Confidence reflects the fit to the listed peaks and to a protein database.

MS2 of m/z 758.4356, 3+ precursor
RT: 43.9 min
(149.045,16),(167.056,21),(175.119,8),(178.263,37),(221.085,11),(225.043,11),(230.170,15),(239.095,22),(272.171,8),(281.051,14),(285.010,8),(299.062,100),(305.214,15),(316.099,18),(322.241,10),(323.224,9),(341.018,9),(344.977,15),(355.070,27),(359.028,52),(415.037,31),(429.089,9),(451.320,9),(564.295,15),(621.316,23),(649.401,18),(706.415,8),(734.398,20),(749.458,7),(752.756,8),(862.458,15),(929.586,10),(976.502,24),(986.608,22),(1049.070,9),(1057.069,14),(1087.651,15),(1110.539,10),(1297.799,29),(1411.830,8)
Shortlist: {"[TMTpro]-SGDGLQNPLTGPQK[TMTpro]PR": 0.99}
Modifications: a TMTpro tag on the N-terminus and a TMTpro tag on K14
Molecular formula: C86[13C]14H167N25[15N]4O30
Explained intensity: 34%
Source protein: SH2 domain-containing protein 4A (Sh2d4a, Q9D7V1)
Residues: 237-252
Species: Mus musculus
Peaks accounted for: 175.119 y1, 272.171 y2, 305.214 cleaved tag, 564.295 b3, 621.316 b4, 649.401 y9(2+), 706.415 y10(2+), 734.398 b5, 752.756 precursor-17(3+), 862.458 b6, 929.586 y5, 976.502 b7, 986.608 y6, 1087.651 y7, 1297.799 y9, 1411.830 y10

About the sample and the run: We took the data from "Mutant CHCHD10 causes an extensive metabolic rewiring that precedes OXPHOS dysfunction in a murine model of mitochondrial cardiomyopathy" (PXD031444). Source organism: Mus musculus. Recorded for this sample: material: heart. Digest: trypsin. Instrument: Orbitrap Fusion Lumos; fragmentation: HCD.